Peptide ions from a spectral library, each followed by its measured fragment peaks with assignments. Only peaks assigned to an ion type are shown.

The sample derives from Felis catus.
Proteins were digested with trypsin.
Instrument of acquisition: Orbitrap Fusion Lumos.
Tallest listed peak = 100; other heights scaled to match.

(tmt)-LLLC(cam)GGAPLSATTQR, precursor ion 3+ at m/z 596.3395
133.043	10	imm(C(cam))
175.118	13	y1
183.149	30	int. PL-CO
211.144	11	int. PL
230.170	43	cleaved tag
437.244	10	y8^2
456.338	42	b2
505.272	14	y4
569.423	42	b3
576.307	22	y5
663.343	78	y6
729.457	12	b4
776.426	35	y7
786.481	11	b5
843.495	82	b6
873.479	100	y8
886.537	31	a7
914.534	62	b7
1058.557	8	y11
Certainty: very strong, 99%

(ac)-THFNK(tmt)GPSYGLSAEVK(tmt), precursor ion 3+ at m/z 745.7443
110.071	75	imm(H)
230.170	59	cleaved tag
263.114	44	b2-H2O
281.124	82	b2
376.275	61	y1
428.192	22	b3
450.250	31	b5^2
472.308	10	int. NK(tmt)
475.344	54	y2
478.761	42	b6^2
529.330	11	int. NK(tmt)G
542.236	10	b4
561.799	23	b8-H2O^2
570.804	26	b8^2
604.387	45	y3
619.375	10	int. FNK(tmt)
643.329	16	b9-H2O^2
671.841	10	b10-H2O^2
675.423	45	y4
680.845	40	b10^2
698.056	18	y15^3
762.455	100	y5
847.498	23	y12^2
875.539	23	y6
899.490	15	b5
904.518	60	y13^2
932.559	54	y7
956.514	15	b6
978.052	66	y14^2
1095.621	20	y8
1182.647	10	y9
1279.706	18	y10
1336.725	27	y11
Certainty: very strong, 99%

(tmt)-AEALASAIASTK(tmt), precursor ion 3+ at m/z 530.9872
230.170	37	cleaved tag
376.276	61	y1
430.251	9	b2
477.324	31	y2
501.287	48	b3
546.343	9	y3-H2O
564.356	100	y3
614.371	64	b4
617.382	12	y4-H2O
635.393	91	y4
685.409	35	b5
748.477	12	y5
754.430	65	b6-H2O
772.440	45	b6
825.466	37	b7-H2O
843.477	78	b7
Certainty: very strong, 99%

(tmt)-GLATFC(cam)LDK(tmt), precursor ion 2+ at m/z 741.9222
230.170	92	cleaved tag
259.196	7	a1
287.191	28	b1
372.280	24	a2
376.275	100	y1
400.275	48	b2
443.317	9	a3
471.312	33	b3
491.302	23	y2
572.359	37	b4
604.385	16	y3
691.433	12	a5
719.429	21	b5
732.916	17	precursor-H2O^2
764.416	30	y4
851.464	14	a6
879.458	26	b6
911.484	27	y5
992.542	14	b7
1012.531	20	y6
1083.568	24	y7
1107.568	68	b8
1196.660	11	y8
Certainty: very strong, 99%